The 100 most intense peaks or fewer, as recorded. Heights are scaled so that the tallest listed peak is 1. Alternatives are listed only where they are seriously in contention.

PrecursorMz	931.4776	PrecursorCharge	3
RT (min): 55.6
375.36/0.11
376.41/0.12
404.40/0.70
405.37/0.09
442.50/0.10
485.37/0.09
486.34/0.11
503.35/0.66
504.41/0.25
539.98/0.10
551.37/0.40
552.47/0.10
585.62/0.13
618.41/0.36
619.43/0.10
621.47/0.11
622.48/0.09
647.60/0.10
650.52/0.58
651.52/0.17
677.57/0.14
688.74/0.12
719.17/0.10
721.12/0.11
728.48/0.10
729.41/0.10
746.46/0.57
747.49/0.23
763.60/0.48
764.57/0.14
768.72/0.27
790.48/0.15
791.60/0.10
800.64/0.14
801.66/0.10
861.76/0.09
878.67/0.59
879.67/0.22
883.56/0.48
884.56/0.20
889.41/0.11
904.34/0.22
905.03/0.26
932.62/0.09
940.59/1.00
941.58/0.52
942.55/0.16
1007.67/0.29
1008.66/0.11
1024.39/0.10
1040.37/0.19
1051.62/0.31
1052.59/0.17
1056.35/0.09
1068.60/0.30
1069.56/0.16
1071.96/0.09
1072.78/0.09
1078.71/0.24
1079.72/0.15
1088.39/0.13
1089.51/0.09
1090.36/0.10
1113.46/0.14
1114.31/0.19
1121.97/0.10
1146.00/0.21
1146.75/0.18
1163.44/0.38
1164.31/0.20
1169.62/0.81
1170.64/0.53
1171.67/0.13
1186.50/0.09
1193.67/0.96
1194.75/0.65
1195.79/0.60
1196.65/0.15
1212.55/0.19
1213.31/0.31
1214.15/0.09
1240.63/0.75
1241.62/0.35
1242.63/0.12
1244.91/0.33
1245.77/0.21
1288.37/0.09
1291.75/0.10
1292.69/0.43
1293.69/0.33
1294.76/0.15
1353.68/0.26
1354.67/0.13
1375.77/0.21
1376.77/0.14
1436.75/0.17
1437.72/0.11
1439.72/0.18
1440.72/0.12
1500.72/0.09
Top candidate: [iTRAQ8plex]-VFVLDEADVM[Oxidation]IATQGHQDQSIR 0.99
Modified residues: an iTRAQ 8-plex tag on the N-terminus and oxidation on M10 | Formula: C113[13C]7H194N33[15N]O40S | Intensity explained: 68% | Backbone bonds with an ion: 19 of 21 | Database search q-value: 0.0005 | Precursor neutral mass: 2791.411 Da | Order not fixed by the main ion series: S20-R22
Fragment annotation:
  375.36 y3
  376.41 a1
  404.40 b1
  405.37 b1 isotope
  442.50 y7 2+
  485.37 y4-H2O
  486.34 y4-NH3
  503.35 y4
  504.41 y4 isotope
  551.37 b2
  552.47 b2 isotope
  618.41 y5
  619.43 y5 isotope
  650.52 b3
  651.52 b3 isotope
  677.57 y12 2+ or y18 3+
  728.48 y6-H2O
  729.41 y6-NH3
  746.46 y6
  747.49 y6 isotope
  763.60 b4
  764.57 b4 isotope
  800.64 y14 2+
  878.67 b5
  879.67 b5 isotope
  883.56 y7
  884.56 y7 isotope
  940.59 y8
  941.58 y8 isotope
  1007.67 b6
  1008.66 b6 isotope
  1024.39 b16 2+
  1051.62 y9-NH3
  1052.59 y9-NH3 isotope
  1068.60 y9
  1069.56 y9 isotope
  1078.71 b7
  1079.72 b7 isotope
  1088.39 b17 2+
  1169.62 y10
  1170.64 y10 isotope
  1193.67 b8
  1194.75 b8 isotope
  1240.63 y11
  1241.62 y11 isotope
  1292.69 b9
  1293.69 b9 isotope
  1353.68 y12
  1354.67 y12 isotope
  1439.72 b10
  1440.72 b10 isotope
  1500.72 y13

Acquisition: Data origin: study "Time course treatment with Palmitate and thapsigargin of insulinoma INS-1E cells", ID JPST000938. Sample species: Rattus rattus. Sample conditions: material: INS-1E insulinoma cells; strain: INS-1E. Proteolysis: trypsin. Instrument: LTQ Orbitrap Velos (fragmentation by CID). Fragment tolerance: 0.5 m/z.